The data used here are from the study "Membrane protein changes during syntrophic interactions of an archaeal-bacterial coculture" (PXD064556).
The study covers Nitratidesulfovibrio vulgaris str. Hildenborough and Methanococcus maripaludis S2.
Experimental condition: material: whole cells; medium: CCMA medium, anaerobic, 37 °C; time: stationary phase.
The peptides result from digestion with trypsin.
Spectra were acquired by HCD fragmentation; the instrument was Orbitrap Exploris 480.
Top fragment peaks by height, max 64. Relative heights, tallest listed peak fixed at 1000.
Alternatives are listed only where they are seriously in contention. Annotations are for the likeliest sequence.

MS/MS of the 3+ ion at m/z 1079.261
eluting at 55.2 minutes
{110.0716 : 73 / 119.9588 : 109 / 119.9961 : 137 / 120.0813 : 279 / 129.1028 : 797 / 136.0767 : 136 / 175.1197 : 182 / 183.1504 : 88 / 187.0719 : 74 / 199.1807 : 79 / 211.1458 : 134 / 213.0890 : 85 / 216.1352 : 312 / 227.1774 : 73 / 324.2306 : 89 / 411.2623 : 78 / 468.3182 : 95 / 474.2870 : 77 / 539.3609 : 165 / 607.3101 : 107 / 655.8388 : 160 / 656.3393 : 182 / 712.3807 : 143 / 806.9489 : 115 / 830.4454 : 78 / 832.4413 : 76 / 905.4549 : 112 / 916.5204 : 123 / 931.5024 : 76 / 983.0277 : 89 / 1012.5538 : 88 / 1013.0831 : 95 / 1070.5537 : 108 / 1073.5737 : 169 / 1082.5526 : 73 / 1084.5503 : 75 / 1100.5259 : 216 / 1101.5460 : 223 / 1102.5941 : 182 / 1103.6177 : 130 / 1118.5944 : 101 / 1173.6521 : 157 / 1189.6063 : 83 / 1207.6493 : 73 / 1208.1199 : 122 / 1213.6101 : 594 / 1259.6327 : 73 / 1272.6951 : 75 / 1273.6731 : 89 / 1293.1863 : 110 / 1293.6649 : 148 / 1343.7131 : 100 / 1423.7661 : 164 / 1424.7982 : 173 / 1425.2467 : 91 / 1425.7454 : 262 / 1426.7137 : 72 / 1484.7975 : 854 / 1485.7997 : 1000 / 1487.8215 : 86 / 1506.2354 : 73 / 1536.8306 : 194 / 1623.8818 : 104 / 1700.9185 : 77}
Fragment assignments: 175.1197 is y1 | 199.1807 is a2 | 227.1774 is b2 | 324.2306 is internal LPL | 411.2623 is internal PLLS | 474.2870 is y3 | 539.3609 is internal PLLSK | 607.3101 is b11²⁺ | 655.8388 is b12²⁺ | 656.3393 is b12²⁺ 13C | 712.3807 is b13²⁺ | 806.9489 is y13²⁺ | 916.5204 is y7 | 1073.5737 is precursor-NH3³⁺ | 1100.5259 is b10 | 1102.5941 is y8 | 1173.6521 is y9 | 1213.6101 is b11 | 1272.6951 is y10 | 1423.7661 is b13 | 1484.7975 is y12 | 1485.7997 is y12 13C | 1536.8306 is b14 | 1623.8818 is b15
Call: ILDATGRDEELPLLSKPDVAWSILEWLR
How sure: 99%
Other possibilities: -
Molecular formula: C148H235N37O44; Matched intensity: 50%; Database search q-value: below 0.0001; Protein's organism: Nitratidesulfovibrio vulgaris